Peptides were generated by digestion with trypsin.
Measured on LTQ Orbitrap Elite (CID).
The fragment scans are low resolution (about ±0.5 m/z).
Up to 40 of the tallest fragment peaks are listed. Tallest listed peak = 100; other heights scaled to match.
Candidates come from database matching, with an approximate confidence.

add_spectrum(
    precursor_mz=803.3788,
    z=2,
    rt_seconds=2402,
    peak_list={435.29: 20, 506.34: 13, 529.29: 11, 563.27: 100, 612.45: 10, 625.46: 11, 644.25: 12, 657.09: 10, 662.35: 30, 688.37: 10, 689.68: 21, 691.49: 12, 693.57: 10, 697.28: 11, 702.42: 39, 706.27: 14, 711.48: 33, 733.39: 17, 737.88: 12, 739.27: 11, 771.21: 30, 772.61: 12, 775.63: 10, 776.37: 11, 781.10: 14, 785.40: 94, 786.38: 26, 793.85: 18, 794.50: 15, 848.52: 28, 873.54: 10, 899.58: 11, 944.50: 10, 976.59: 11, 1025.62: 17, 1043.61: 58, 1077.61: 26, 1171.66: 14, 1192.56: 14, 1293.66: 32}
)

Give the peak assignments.
435.29 is y3+ +MER; 506.34 is y4+ +A; 563.27 is y5+ +G; 662.35 is y6+ +V; 733.39 is y7+ +A; 848.52 is y8+ +D; 976.59 is y9+ +Q; 1077.61 is y10+ +T; 1192.56 is y11+ +D; 1293.66 is y12+ +T; 711.48 is y13++ +Q; 529.29 is b5+; 873.54 is b8+ +TQD; 944.50 is b9+ +A; 1043.61 is b10+ +V; 1171.66 is b12+ +GA; 702.42 is y13-H2O++; 612.45 is b6-H2O+; 1025.62 is b10-H2O+; 794.50 is p-H2O++

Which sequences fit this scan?
AIQTDTQDAVGAMER
Confidence: 99%

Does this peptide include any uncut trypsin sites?
No missed cleavages.

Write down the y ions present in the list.
y3, y4, y5, y6, y7, y8, y9, y10, y11, y12 and y13.

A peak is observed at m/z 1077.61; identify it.
Ion y10+ is the peak at m/z 1077.61: the last 10 residues (TQDAVGAMER), charge 1+.

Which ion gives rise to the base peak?
The peak at m/z 563.27 is assigned to y5+, which represents the last 5 residues (GAMER), charge 1+.